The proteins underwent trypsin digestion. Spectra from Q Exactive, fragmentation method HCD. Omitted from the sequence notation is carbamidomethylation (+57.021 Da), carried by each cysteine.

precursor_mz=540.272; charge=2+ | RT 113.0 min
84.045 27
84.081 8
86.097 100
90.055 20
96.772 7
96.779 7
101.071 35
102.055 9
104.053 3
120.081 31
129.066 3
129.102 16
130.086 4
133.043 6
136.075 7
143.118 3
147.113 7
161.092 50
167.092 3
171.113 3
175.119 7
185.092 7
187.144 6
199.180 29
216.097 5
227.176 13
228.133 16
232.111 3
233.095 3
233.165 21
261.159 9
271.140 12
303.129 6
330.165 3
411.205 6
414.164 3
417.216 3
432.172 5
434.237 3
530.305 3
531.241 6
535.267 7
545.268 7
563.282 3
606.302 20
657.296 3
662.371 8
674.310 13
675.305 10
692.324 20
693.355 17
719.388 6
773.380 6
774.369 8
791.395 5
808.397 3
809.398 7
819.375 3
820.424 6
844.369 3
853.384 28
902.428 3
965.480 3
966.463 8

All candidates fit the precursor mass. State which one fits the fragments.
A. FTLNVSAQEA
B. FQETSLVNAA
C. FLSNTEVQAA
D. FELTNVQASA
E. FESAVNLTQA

C, sequence FLSNTEVQAA. Series b and y, matched ions: 1 for A, 2 for B, 7 for C, 1 for D and 1 for E.

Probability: 0.99
Labelled peaks: 90.055 -> y1; 161.092 -> y2; 819.375 -> y8; 261.159 -> b2; 563.282 -> b5; 692.324 -> b6; 791.395 -> b7; 271.140 -> y3-H2O; 545.268 -> b5-H2O; 674.310 -> b6-H2O; 773.380 -> b7-H2O; 774.369 -> b7-NH3; 902.428 -> b8-NH3; 233.165 -> a2; 216.097 -> int NT; 228.133 -> int VQ; 303.129 -> int SNT; 330.165 -> int TEV; 432.172 -> int SNTE; 84.045 -> E-H2O immonium; 86.097 -> L/I immonium; 101.071 -> Q immonium; 102.055 -> E immonium; 120.081 -> F immonium